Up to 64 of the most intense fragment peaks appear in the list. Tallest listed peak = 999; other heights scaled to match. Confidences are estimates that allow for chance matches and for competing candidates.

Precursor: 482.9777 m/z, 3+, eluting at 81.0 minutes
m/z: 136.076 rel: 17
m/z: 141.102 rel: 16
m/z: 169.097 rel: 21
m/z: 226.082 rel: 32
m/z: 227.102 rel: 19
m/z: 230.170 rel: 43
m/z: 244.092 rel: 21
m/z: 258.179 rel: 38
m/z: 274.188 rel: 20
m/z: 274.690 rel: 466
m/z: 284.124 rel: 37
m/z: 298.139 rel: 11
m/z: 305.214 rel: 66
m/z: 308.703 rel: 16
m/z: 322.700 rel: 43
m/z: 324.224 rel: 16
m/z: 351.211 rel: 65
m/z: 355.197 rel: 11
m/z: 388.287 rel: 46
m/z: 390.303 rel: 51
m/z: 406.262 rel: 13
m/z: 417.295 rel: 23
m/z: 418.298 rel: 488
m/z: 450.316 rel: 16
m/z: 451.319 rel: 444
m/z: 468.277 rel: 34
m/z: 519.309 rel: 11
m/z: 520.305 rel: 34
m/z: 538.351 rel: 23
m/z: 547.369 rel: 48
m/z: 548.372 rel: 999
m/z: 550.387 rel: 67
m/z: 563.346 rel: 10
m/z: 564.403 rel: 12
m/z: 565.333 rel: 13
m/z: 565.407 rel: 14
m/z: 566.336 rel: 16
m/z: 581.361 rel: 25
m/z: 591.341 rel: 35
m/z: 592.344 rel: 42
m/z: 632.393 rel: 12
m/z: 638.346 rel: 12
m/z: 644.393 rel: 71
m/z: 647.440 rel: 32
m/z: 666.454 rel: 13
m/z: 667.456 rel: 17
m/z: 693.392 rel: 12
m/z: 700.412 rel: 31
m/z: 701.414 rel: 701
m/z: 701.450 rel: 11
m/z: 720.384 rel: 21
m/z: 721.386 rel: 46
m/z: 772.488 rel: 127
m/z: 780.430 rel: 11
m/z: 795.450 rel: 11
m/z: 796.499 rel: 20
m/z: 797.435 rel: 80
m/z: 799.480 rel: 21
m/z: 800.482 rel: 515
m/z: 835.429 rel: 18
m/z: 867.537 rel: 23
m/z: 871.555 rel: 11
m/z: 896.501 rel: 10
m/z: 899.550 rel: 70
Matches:
  (+304.21)-LPEGVVPK(+304.21) (confidence 99%)
Theoretical neutral mass: 1445.9103 Da | Precursor error: +0.7 ppm | Explained intensity: 77% | Bonds covered: 6 of 7 | Organism: Homo sapiens
Interpreted peaks: 548.372 = y2+; 701.414 = b4+; 800.482 = b5+; 418.298 = b1+; 274.690 = y2++; 451.319 = y1+; 772.488 = a5+; 644.393 = b3+; 899.550 = b6+; 305.214 = intact tag; 390.303 = a1+; 284.124 = int(PEG); 647.440 = y3+; 227.102 = int(PE); 324.224 = y3++; 871.555 = a6+

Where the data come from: The biological source of the sample is Homo sapiens. Sample conditions: strain: GSC456; material: glioblastoma stem cells; health: glioblastoma; fraction: 04. The digest was prepared with trypsin. Instrument used: Orbitrap Fusion Lumos. Fragmentation used: HCD.